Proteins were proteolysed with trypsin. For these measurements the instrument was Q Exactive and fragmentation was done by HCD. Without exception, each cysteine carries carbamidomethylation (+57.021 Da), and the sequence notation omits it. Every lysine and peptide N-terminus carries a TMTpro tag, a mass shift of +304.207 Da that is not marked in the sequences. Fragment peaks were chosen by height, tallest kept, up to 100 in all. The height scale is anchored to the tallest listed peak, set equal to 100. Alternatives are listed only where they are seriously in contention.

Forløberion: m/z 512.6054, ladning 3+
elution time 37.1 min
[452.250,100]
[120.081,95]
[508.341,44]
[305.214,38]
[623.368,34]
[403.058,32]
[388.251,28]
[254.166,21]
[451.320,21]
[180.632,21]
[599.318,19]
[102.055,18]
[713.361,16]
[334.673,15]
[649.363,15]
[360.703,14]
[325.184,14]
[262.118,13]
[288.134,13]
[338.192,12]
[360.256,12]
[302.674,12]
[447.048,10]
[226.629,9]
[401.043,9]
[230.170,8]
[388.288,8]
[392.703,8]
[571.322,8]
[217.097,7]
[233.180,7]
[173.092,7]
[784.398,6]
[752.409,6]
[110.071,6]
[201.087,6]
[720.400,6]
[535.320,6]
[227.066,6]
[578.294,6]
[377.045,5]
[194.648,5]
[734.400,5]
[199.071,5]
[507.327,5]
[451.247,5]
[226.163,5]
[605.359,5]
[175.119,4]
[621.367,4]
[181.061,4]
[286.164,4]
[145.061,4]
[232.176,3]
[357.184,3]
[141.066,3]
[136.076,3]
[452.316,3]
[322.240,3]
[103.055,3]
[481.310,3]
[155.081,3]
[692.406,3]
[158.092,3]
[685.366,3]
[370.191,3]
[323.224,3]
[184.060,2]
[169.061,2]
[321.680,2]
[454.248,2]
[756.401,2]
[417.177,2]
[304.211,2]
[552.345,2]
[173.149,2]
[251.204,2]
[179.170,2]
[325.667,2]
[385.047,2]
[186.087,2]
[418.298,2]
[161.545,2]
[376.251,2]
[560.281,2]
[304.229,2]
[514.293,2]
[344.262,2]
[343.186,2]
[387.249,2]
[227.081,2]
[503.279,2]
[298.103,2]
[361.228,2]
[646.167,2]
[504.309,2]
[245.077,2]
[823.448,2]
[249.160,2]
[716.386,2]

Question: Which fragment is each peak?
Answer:
y1 +K 451.320
y1^2+ 226.163
y2 +G 508.341
y3 +N[+0.9840] 623.368
y4 +E 752.409
y5 +A 823.448
b1 +M[+15.9949] 452.250
b2 +F 599.318
b3 +N 713.361
b4 +A 784.398
y3-H2O 605.359
y4-H2O 734.400
b2-CH4SO 535.320
b3-CH4SO 649.363
b4-CH4SO 720.400
a2 571.322
a3 685.366
a4 756.401
internal NA-CO 158.092
internal AE-CO 173.092
internal NA 186.087
internal AE 201.087
internal EN[+0.9840]-H2O 227.066
internal EN[+0.9840] 245.077
internal FN 262.118
immonium E 102.055
immonium F 120.081
cleaved tag 305.214

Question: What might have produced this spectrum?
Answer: M[+15.9949]FNAEN[+0.9840]GK
ID confidence: 0.99

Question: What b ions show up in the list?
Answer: b1, b2, b3 and b4.

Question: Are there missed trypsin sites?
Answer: No missed cleavages.

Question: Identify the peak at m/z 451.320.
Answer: The peak at m/z 451.320 comes from y1, that is, the last residue (K), charge 1+.